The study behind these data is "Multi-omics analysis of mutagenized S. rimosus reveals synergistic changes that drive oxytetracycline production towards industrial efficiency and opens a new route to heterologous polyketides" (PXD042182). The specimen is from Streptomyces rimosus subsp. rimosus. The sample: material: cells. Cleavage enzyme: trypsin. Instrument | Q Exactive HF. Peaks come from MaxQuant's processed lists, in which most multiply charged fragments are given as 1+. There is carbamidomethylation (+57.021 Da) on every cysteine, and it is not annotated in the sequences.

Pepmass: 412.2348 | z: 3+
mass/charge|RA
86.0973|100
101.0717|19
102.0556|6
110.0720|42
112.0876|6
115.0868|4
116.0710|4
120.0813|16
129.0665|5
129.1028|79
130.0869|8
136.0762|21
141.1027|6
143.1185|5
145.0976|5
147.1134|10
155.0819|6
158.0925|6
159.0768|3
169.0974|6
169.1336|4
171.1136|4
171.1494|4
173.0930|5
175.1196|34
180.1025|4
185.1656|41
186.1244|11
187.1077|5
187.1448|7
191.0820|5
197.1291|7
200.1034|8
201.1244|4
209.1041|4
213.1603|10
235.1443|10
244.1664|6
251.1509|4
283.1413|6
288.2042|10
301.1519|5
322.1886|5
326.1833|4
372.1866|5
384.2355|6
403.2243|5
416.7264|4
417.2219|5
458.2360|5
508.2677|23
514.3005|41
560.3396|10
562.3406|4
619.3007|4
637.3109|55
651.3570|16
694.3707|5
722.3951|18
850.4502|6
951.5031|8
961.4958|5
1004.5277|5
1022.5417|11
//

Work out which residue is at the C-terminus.
Residue: arginine (R).

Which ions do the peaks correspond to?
{"175.1196": "y1 +R", "288.2042": "y2 +L", "514.3005": "y4 +PE", "651.3570": "y5 +H", "326.1833": "y5^2", "722.3951": "y6 +A", "850.4502": "y7 +Q", "951.5031": "y8 +T", "1022.5417": "y9 +A", "213.1603": "b2 +LV", "158.0925": "y1-NH3", "416.7264": "y7-H2O^2", "417.2219": "y7-NH3^2", "1004.5277": "y9-H2O", "185.1656": "a2", "143.1185": "internal-VA-CO", "145.0976": "internal-AT-CO", "155.0819": "internal-AT-H2O", "171.1136": "internal-VA", "173.0930": "internal-AT", "200.1034": "internal-QA", "209.1041": "internal-AH", "283.1413": "internal-ATQ-H2O", "301.1519": "internal-ATQ", "372.1866": "internal-ATQA", "86.0973": "L/I immonium", "101.0717": "Q immonium", "102.0556": "E immonium", "110.0720": "H immonium", "112.0876": "R-NH3 immonium"}

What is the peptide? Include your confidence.
- LVATQAHPELR (prob. 99%)

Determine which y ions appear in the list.
y1, y2, y4, y5, y6, y7, y8 and y9.

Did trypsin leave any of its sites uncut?
None were missed.